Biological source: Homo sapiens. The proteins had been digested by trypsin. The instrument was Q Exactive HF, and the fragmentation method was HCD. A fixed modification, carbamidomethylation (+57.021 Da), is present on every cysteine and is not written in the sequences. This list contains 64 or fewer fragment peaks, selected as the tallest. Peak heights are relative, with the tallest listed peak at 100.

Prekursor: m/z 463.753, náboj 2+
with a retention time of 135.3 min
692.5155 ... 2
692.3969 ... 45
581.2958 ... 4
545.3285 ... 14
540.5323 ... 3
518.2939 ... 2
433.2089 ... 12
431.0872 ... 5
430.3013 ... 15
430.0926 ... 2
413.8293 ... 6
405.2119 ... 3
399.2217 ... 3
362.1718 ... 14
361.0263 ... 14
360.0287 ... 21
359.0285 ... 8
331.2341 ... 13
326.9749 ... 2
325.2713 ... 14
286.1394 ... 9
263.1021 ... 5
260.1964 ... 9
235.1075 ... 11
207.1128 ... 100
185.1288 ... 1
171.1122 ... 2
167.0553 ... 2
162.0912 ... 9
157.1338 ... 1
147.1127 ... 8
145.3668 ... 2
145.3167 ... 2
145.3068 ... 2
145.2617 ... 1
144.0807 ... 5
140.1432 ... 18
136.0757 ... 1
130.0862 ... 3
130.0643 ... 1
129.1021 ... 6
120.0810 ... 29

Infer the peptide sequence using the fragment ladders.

Given a precursor m/z of 463.753 and a charge of 2+, the neutral mass equals 925.491 Da.

With water plus a proton (19.018) as the starting point, the y ladder from the C-terminus reads:
y1 147.1127: +128.0949 = K
y2 260.1964: +113.0837 = L/I
y3 331.2341: +71.0377 = A
y4 430.3013: +99.0672 = V
y5 545.3285: +115.0272 = D
y6 692.3969: +147.0684 = F
MH+ exceeds the last y ion by 234.10, corresponding to a mass that would fit A + Y, or F + S, or H + P

That gives [234.10]FDVALK; these steps do not settle the rest. Any L could be I.

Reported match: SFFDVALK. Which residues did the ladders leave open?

Gap 234.10 -> SF (234.100)
Peptide mass: 925.491 Da (calculated).

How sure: 0.99
Fragment ions: y1+ (147.1127); y2+ (260.1964); y3+ (331.2341); y4+ (430.3013); y5+ (545.3285); y6+ (692.3969); b2+ (235.1075); y1-H2O+ (129.1021); y1-NH3+ (130.0862); a2+ (207.1128); internal-AL-CO (157.1338); internal-VA (171.1122); internal-AL (185.1288); internal-FD (263.1021); internal-DVA (286.1394); internal-FDV (362.1718); internal-DVAL (399.2217); internal-FDVA (433.2089); Imm-F (120.0810)